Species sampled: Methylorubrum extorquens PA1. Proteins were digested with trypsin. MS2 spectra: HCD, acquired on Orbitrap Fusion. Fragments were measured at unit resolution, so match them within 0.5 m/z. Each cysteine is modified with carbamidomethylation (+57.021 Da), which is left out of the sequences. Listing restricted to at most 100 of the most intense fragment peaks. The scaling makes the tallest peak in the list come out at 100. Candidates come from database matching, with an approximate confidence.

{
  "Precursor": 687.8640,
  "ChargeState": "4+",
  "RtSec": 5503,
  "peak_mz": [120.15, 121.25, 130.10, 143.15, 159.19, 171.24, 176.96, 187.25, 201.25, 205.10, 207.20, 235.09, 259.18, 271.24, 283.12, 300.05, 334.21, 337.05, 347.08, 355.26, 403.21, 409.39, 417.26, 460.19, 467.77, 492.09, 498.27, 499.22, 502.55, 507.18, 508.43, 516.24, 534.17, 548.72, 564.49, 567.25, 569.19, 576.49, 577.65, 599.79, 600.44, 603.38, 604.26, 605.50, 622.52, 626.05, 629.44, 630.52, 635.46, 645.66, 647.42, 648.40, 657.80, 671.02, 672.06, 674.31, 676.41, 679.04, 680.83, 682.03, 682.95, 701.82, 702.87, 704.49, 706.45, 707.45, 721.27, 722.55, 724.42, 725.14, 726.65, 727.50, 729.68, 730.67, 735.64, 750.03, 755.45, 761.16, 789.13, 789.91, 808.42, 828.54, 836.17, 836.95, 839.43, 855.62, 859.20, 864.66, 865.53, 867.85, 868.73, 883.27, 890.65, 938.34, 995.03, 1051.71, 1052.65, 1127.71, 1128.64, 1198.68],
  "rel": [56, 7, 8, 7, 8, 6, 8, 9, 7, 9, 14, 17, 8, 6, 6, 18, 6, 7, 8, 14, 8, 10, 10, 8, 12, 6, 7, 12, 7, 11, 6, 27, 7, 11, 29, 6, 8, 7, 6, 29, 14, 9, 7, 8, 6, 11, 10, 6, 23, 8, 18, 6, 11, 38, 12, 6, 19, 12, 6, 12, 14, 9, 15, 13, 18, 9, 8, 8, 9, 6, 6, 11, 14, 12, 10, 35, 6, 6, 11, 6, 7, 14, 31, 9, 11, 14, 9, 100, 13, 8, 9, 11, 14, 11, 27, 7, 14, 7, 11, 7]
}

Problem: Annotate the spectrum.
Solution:
y5	600.44
y7	828.54
y11	1127.71
y11^2	564.49
y12	1198.68
y13^2	635.46
y14^2	671.02
y15^2	706.45
y16^2	750.03
y18^2	836.17
y19^2	864.66
y20^2	938.34
y22^2	995.03
y23^2	1051.71
b2	235.09
b6	647.42
b20^2	868.73
y1-NH3	130.10
y10-H2O	1052.65
y19-H2O^2	855.62
b4-H2O	417.26
b6-H2O	629.44
a2	207.20
b13^2 or y20^3	626.05
Imm-F	120.15
b6+i	648.40

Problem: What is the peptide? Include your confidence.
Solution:
1. SFISVILGGFGGDSAAAAGGGQVETRPVK (very strong)

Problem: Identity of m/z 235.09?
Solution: The peak at m/z 235.09 is b2: the first 2 residues (SF), charge 1+.

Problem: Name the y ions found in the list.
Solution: y5, y7, y11, y12, y13, y14, y15, y16, y18, y19, y20, y22 and y23.

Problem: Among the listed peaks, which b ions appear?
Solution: b2, b6 and b20.